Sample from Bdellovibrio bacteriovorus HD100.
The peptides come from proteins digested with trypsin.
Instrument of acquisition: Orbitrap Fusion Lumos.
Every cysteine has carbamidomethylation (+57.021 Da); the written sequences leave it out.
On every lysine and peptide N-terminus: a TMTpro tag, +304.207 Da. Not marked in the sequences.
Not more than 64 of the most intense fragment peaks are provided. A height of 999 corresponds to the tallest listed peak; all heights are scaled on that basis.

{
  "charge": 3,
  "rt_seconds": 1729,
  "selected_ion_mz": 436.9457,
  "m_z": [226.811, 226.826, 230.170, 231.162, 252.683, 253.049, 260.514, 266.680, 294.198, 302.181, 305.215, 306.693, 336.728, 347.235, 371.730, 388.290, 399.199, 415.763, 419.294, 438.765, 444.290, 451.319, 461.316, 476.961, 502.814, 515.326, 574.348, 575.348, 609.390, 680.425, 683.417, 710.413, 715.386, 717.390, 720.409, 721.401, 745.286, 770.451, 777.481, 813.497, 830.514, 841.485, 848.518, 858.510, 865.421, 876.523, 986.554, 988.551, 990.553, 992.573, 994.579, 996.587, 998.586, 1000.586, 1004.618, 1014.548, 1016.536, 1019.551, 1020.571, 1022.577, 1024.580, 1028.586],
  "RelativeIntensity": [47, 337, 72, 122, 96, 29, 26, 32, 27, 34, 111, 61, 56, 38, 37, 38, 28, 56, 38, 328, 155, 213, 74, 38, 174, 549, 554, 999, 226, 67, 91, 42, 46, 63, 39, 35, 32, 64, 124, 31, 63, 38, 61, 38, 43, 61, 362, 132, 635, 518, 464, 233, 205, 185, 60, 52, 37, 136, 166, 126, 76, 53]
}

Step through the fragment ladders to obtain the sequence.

A precursor at m/z 436.9457 with charge 3+ means a neutral mass of 1307.815 Da.

y series, C-terminal end first, starting from the mass of water plus a proton (19.018):
y1 451.319: +432.301 = K(+304.21)
y3 609.390: +158.071 = possibly A + S, or G + T
y4 680.425: +71.035 = A
y5 777.481: +97.056 = P
y6 848.518: +71.037 = A
The whole peptide (MH+) lies 460.30 above the last y ion, matching R with the terminal +304.21

b series from the N-terminal end, starting value H+ (1.007):
b1 461.316: +460.309 = R with the terminal +304.21
b(n) 858.510: +397.194 = residues left unassigned
From the end of the b ladder to the whole peptide (MH+, less water): 432.30 = K(+304.21)

Reading, N- to C-terminus: RAPA<gap 158.071>K (unresolved stretches are given as masses).

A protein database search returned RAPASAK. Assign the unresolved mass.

Gap 158.071 -> SA (158.069)
Whole peptide: calculated 1307.817 Da, measured 1307.815.

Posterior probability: 0.99
Matched peaks: 231.162 is b1^2+; 266.680 is b2^2+; 305.215 is intact tag; 306.693 is b3-NH3^2+; 451.319 is y1; 461.316 is b1; 515.326 is b2-NH3; 609.390 is y3; 680.425 is y4; 683.417 is b4-NH3; 770.451 is b5-NH3; 777.481 is y5; 830.514 is y6-H2O; 841.485 is b6-NH3; 848.518 is y6; 858.510 is b6